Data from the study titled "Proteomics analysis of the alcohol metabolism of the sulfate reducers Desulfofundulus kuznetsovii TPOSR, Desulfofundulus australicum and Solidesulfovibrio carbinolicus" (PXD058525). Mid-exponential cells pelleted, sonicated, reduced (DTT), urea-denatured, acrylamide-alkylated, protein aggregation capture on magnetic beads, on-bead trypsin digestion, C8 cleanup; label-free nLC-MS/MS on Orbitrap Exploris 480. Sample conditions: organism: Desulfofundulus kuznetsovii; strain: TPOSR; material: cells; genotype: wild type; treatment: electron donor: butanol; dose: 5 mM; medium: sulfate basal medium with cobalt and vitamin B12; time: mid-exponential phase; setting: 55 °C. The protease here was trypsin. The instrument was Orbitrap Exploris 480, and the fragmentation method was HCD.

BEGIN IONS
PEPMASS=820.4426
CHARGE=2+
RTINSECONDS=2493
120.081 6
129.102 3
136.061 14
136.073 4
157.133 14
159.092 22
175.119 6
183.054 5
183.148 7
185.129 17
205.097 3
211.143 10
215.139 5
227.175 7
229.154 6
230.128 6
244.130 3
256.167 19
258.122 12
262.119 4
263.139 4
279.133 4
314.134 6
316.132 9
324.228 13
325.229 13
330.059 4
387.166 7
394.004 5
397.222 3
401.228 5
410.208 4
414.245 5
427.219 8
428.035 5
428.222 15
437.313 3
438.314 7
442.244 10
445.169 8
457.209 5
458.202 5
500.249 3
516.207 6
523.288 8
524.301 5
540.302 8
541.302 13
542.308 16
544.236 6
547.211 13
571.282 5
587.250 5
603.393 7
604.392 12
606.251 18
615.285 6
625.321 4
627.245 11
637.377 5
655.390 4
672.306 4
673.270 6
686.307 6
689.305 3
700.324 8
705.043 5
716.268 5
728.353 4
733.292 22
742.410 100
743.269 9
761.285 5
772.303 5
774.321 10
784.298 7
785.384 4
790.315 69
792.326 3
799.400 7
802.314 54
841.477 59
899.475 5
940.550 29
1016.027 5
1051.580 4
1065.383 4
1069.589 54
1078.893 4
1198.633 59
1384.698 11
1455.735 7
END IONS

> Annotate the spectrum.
{"175.119": "y1", "742.410": "y6", "841.477": "y7", "940.550": "y8", "1069.589": "y9", "1198.633": "y10", "1384.698": "y11", "1455.735": "y12", "185.129": "b2", "256.167": "b3", "442.244": "b4", "571.282": "b5", "700.324": "b6", "799.400": "b7", "1051.580": "y9-H2O", "157.133": "a2", "230.128": "internal AW-CO", "258.122": "internal AW", "387.166": "internal AWE", "445.169": "internal WEE", "500.249": "internal IAWE", "516.207": "internal AWEE", "544.236": "internal WEEV", "159.092": "imm(W)"}

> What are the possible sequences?
1) AIAWEEVVPEIVER (99%)

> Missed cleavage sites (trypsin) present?
There are none.

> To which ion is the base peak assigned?
Ion y6 is the peak at m/z 742.410: the last 6 residues (PEIVER), charge 1+.